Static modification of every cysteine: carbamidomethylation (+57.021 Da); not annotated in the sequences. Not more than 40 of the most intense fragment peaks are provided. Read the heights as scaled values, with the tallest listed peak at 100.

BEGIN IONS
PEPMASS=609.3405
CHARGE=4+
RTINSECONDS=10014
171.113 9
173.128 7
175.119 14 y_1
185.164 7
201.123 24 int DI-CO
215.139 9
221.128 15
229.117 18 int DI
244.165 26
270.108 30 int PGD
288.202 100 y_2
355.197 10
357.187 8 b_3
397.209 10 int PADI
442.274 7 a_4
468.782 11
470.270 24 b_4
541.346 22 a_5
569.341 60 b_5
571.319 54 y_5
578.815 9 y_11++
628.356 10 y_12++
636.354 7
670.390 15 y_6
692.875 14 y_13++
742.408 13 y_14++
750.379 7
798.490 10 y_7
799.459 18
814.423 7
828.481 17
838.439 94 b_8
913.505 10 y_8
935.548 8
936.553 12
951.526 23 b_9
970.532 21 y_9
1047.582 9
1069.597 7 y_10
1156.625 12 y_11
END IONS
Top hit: AREIVPGDIVEVSVGDKVPADIR
Confidence: 99%
Chemical formula: C106H180N30O35
Theoretical neutral mass: 2433.3227 Da
Mass error: +4.2 ppm
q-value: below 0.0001
Precursor neutral mass: 2433.333 Da
Stretches of unproven order: A1-E3, P6-D8, P19-D21

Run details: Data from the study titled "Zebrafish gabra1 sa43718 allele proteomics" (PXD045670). Origin (species): Danio rerio. Sample conditions: material: whole brain homogenate. The enzyme used for digestion was trypsin. The peptides were measured on Q Exactive.